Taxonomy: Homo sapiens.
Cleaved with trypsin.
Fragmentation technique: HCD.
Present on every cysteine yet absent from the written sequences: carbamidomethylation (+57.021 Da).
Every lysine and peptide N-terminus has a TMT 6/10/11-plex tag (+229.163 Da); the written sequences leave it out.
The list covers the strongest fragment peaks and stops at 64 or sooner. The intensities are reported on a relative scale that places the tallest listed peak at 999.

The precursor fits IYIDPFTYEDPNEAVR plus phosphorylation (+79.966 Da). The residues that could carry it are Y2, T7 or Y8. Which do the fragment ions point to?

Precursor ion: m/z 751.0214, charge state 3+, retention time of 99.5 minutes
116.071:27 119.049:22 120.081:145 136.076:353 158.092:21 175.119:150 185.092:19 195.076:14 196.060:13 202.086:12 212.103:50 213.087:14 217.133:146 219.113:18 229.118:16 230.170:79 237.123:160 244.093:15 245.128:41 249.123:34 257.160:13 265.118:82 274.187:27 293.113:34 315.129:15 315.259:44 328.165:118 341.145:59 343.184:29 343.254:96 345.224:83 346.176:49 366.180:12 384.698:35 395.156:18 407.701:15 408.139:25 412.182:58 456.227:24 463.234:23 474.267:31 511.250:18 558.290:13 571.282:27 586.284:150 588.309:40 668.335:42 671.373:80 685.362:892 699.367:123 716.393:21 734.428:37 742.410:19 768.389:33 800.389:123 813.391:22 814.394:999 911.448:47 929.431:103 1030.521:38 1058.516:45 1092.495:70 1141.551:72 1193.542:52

The site of modification is Y2; the peptide is IY(ph)IDPFTYEDPNEAVR. Take b2+ at 586.284, b3+ at 699.367 and b4+ at 814.394: this evidence fits Y2 and not T7. Compatible with b2+ at 586.284, b3+ at 699.367 and b4+ at 814.394: Y2. Not compatible: Y8.

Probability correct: 99%
Ions assigned: 814.394: b4+; 685.362: y6+; 136.076: immonium Y; 237.123: TY-CO internal; 175.119: y1+; 586.284: b2+; 217.133: PF-CO internal; 120.081: immonium F; 800.389: y7+; 699.367: b3+; 328.165: PFT-H2O internal; 929.431: y8+; 343.254: b1+; 345.224: y3+; 265.118: TY internal; 671.373: a3+; 230.170: whole tag; 1141.551: b7-H2O+; 1092.495: y9+; 341.145: PNE internal; 412.182: PNEA internal; 1193.542: y10+; 212.103: PN internal; 346.176: PFT internal; 911.448: b5+; 1058.516: b6+; 315.259: a1+; 668.335: y6-NH3+; 245.128: PF internal; 588.309: y5+; 1030.521: a6+; 293.113: YE internal; 249.123: FT internal; 474.267: y4+; 343.184: y6++; 571.282: y5-NH3+; 274.187: y2+; 408.139: YED internal; 158.092: y1-NH3+; 185.092: DP-CO internal; 511.250: PNEAV internal; 229.118: ID internal; 244.093: NE internal; 315.129: NEA internal; 213.087: DP internal; 257.160: y2-NH3+; 558.290: a2+